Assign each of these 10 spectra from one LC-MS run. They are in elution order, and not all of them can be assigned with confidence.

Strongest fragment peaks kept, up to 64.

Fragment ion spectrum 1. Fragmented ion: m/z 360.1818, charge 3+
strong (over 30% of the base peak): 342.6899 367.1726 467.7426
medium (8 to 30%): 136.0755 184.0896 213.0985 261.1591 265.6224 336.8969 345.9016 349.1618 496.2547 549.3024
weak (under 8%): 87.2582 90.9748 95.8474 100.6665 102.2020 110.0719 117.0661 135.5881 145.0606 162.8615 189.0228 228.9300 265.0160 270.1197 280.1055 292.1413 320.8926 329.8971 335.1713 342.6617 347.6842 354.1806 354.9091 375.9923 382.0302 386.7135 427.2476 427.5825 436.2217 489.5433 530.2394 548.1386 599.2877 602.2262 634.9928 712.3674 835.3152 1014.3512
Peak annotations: 213.0985 -> y2 | 270.1197 -> y3 | 367.1726 -> y4 | 184.0896 -> y4^2 | 530.2394 -> y5 | 265.6224 -> y5^2 | 467.7426 -> y8^2 | 496.2547 -> y9^2 | 145.0606 -> b2 | 436.2217 -> b4 | 549.3024 -> b5 | 712.3674 -> b6 | 349.1618 -> y4-18 | 347.6842 -> b6-18^2 | 117.0661 -> a2 | 354.1806 -> precursor-18^3 | 292.1413 -> PGH internal | 110.0719 -> H immonium | 136.0755 -> Y immonium
Proposed peptide: SGYKIYPGHG
Match probability: 0.99
Alternatives: none found
Chemical formula: C50H71N13O14
Precursor error: -0.7 ppm
Protein: Large ribosomal subunit protein eL24 (RPL24, P83731)
Protein's organism: Homo sapiens
Precursor neutral mass: 1077.524 Da

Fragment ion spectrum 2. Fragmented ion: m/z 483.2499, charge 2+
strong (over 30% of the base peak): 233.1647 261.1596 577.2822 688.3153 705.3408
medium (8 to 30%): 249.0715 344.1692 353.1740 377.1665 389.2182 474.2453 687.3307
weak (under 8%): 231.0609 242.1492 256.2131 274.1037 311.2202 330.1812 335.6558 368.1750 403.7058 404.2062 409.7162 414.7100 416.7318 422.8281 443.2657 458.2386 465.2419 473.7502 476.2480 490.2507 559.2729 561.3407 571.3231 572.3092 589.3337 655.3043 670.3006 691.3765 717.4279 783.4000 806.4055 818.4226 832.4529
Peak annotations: 249.0715 -> y2 | 377.1665 -> y3 | 490.2507 -> y4 | 577.2822 -> y5 | 705.3408 -> y6 | 353.1740 -> y6^2 | 818.4226 -> y7 | 409.7162 -> y7^2 | 261.1596 -> b2 | 389.2182 -> b3 | 476.2480 -> b4 | 589.3337 -> b5 | 717.4279 -> b6 | 832.4529 -> b7 | 416.7318 -> b7^2 | 231.0609 -> y2-18 | 559.2729 -> y5-18 | 687.3307 -> y6-18 | 688.3153 -> y6-17 | 344.1692 -> y6-18^2 | 458.2386 -> b4-18 | 571.3231 -> b5-18 | 572.3092 -> b5-17 | 233.1647 -> a2 | 561.3407 -> a5 | 474.2453 -> precursor-18^2 | 242.1492 -> IQ internal
Proposed peptide: FIQSLKDD
Match probability: 0.99
Alternatives: none found
Chemical formula: C43H68N10O15
Precursor error: -1.4 ppm
Protein: Immunoglobulin G-binding protein A (spa, P38507)
Protein's organism: Staphylococcus aureus
Precursor neutral mass: 964.485 Da

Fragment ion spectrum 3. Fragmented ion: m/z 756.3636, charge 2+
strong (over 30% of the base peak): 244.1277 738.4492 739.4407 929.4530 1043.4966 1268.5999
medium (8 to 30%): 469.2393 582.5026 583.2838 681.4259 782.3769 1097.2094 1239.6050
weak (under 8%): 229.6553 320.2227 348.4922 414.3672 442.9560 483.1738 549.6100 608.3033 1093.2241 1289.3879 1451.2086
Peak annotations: 244.1277 -> y2 | 469.2393 -> y4 | 583.2838 -> y5 | 782.3769 -> b8 | 929.4530 -> b9 | 1043.4966 -> b10 | 1268.5999 -> b12
Proposed peptide: ASLNHSTAFNPQPQ
Match probability: 0.90
Alternatives: none found
Chemical formula: C65H98N20O22
Precursor error: -2.5 ppm
Protein: Runt-related transcription factor 1 (RUNX1, Q01196)
Protein's organism: Homo sapiens
Precursor neutral mass: 1510.713 Da

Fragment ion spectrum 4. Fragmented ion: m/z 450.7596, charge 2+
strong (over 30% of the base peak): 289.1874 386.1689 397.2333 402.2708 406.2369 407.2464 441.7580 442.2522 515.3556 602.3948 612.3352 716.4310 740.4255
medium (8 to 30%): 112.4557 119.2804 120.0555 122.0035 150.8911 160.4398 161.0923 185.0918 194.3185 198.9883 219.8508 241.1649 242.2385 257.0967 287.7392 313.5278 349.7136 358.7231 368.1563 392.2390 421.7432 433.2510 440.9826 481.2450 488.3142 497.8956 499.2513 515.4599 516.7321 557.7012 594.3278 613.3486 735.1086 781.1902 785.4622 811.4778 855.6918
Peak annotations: 161.0923 -> y2 | 289.1874 -> y3 | 402.2708 -> y4 | 515.3556 -> y5 | 602.3948 -> y6 | 716.4310 -> y7 | 358.7231 -> y7^2 | 407.2464 -> y8^2 | 185.0918 -> b2 | 386.1689 -> b4 | 499.2513 -> b5 | 612.3352 -> b6 | 740.4255 -> b7 | 811.4778 -> b8 | 406.2369 -> b8^2 | 349.7136 -> y7-18^2 | 368.1563 -> b4-18 | 481.2450 -> b5-18 | 594.3278 -> b6-18 | 397.2333 -> b8-18^2 | 441.7580 -> precursor-18^2 | 442.2522 -> precursor-17^2
Proposed peptide: SPNSILKAA
Match probability: 0.99
Alternatives: none found
Chemical formula: C39H69N11O13
Precursor error: -3.3 ppm
Protein: Dual specificity protein kinase TTK (TTK, P33981)
Protein's organism: Homo sapiens
Precursor neutral mass: 899.505 Da

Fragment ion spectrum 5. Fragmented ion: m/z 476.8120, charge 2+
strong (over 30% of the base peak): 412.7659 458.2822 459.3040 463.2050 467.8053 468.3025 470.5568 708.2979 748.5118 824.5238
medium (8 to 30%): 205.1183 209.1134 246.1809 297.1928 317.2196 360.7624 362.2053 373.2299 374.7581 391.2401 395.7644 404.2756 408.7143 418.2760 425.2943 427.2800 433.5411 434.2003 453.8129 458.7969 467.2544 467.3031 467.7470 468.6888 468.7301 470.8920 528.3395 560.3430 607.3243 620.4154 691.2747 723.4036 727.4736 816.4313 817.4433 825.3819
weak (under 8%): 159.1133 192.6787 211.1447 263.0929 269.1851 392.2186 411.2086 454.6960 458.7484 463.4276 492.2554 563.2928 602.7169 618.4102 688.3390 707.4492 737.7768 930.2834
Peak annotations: 205.1183 -> y2 | 528.3395 -> y5 | 727.4736 -> y7 | 824.5238 -> y8 | 412.7659 -> y8^2 | 297.1928 -> b3 | 748.5118 -> b7 | 374.7581 -> b7^2 | 418.2760 -> b8^2 | 467.8053 -> precursor-18^2 | 468.3025 -> precursor-17^2 | 211.1447 -> PL internal | 620.4154 -> PAKPLI internal
Proposed peptide: KPAKPLISV
Match probability: 0.99
Alternatives: none found
Chemical formula: C45H81N11O11
Precursor error: -2.4 ppm
Protein: Zinc finger MYM-type protein 1 (ZMYM1, Q5SVZ6)
Protein's organism: Homo sapiens
Precursor neutral mass: 951.609 Da

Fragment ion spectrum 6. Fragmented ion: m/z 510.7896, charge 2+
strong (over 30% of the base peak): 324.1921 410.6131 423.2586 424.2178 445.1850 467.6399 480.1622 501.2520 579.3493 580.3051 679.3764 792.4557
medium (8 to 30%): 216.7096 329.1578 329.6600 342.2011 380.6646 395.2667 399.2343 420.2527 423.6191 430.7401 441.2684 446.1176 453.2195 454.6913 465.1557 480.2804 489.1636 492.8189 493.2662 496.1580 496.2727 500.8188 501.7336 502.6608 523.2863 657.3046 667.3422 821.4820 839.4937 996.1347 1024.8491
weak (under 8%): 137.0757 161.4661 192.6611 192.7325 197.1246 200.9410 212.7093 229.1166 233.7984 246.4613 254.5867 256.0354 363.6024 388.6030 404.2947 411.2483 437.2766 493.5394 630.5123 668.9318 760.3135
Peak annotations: 424.2178 -> y3 | 523.2863 -> y4 | 580.3051 -> y5 | 679.3764 -> y6 | 792.4557 -> y7 | 229.1166 -> b2 | 342.2011 -> b3 | 441.2684 -> b4 | 839.4937 -> b8 | 420.2527 -> b8^2 | 324.1921 -> b3-18 | 423.2586 -> b4-18 | 480.2804 -> b5-18 | 579.3493 -> b6-18 | 821.4820 -> b8-18 | 411.2483 -> b8-18^2 | 399.2343 -> GVNK internal
Proposed peptide: EVIVGVNKY
Match probability: 0.99
Alternatives: none found
Chemical formula: C47H77N11O14
Precursor error: -0.5 ppm
Protein: Methylmalonyl-CoA mutase, mitochondrial (MMUT, P22033)
Protein's organism: Homo sapiens
Precursor neutral mass: 1019.565 Da

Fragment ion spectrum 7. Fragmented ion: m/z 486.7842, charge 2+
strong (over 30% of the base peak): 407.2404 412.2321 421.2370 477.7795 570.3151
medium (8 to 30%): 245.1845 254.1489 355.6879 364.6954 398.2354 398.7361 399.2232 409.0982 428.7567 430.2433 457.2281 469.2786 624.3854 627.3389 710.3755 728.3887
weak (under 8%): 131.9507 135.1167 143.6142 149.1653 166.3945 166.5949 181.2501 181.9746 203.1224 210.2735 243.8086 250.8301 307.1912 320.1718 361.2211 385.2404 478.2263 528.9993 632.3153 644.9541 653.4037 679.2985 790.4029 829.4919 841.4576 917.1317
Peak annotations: 245.1845 -> y2 | 653.4037 -> y6 | 320.1718 -> b2 | 457.2281 -> b3 | 570.3151 -> b4 | 627.3389 -> b5 | 728.3887 -> b6 | 364.6954 -> b6^2 | 841.4576 -> b7 | 421.2370 -> b7^2 | 385.2404 -> y4-18 | 710.3755 -> b6-18 | 355.6879 -> b6-18^2 | 412.2321 -> b7-18^2 | 477.7795 -> precursor-18^2
Proposed peptide: YRHLGTLL
Match probability: 0.99
Alternatives: none found
Chemical formula: C45H73N13O11
Precursor error: -1.4 ppm
Protein: Chaperone Ric-8A (RIC8A, Q9NPQ8)
Protein's organism: Homo sapiens
Precursor neutral mass: 971.554 Da

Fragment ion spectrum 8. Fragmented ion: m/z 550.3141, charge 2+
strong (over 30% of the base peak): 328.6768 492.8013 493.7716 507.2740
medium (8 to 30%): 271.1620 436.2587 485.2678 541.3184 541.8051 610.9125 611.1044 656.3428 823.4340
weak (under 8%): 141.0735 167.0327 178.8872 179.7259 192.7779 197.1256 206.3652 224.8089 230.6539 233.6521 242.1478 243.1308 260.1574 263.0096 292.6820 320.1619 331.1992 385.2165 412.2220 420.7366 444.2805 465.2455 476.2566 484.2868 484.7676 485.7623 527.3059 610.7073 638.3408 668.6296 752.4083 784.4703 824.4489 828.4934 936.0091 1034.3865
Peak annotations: 260.1574 -> y2 | 331.1992 -> y3 | 444.2805 -> y4 | 828.4934 -> y7 | 492.8013 -> y8^2 | 385.2165 -> b3 | 541.3184 -> b4 | 271.1620 -> b4^2 | 656.3428 -> b5 | 328.6768 -> b5^2 | 420.7366 -> b7^2 | 484.7676 -> b8^2 | 242.1478 -> y2-18 | 243.1308 -> y2-17 | 484.2868 -> y8-17^2 | 638.3408 -> b5-18 | 320.1619 -> b5-17^2 | 752.4083 -> b6-17 | 823.4340 -> b7-17 | 412.2220 -> b7-17^2 | 476.2566 -> b8-17^2 | 541.8051 -> precursor-17^2
Proposed peptide: DRIRDLAQL
Match probability: 0.99
Alternatives: none found
Chemical formula: C46H82N16O15
Precursor error: -0.8 ppm
Protein: Signal transducer and activator of transcription 6 (STAT6, P42226)
Protein's organism: Homo sapiens
Precursor neutral mass: 1098.614 Da

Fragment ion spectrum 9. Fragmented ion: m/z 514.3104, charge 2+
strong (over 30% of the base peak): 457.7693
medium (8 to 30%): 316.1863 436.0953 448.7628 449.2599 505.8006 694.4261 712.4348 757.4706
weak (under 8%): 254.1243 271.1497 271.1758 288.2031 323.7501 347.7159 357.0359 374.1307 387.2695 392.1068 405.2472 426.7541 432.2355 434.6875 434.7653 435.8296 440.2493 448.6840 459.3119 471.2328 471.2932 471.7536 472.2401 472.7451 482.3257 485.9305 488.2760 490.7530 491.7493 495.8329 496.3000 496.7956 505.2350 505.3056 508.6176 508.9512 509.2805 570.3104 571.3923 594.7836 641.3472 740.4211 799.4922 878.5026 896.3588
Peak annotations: 288.2031 -> y2 | 387.2695 -> y3 | 571.3923 -> y5 | 757.4706 -> y6 | 271.1497 -> b2 | 570.3104 -> b4 | 641.3472 -> b5 | 740.4211 -> b6 | 448.7628 -> b7^2 | 271.1758 -> y2-17 | 254.1243 -> b2-17 | 878.5026 -> b7-18 | 440.2493 -> b7-17^2 | 505.3056 -> precursor-18^2 | 505.8006 -> precursor-17^2
Proposed peptide: NRWLAVRL
Match probability: 0.99
Alternatives: none found
Chemical formula: C47H78N16O10
Precursor error: -2.4 ppm
Protein: Multidrug resistance-associated protein 1 (ABCC1, P33527)
Protein's organism: Homo sapiens
Precursor neutral mass: 1026.606 Da

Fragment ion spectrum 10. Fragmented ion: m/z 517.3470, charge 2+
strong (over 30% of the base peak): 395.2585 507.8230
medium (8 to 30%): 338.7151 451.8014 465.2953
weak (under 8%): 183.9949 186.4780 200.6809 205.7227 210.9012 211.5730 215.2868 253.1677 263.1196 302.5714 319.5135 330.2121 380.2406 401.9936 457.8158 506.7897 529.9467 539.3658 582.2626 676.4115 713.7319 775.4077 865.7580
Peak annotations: no ion series assigned
Proposed peptide: not identified
Precursor neutral mass: 1032.679 Da

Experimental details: Origin (species): Homo sapiens. Experimental condition: material: peripheral blood mononuclear cells; clinical group: acute myeloid leukemia; extract: HLA-bound peptides (immunoprecipitation). No protease step here; the peptides were measured undigested. Peptide fragmentation: CID.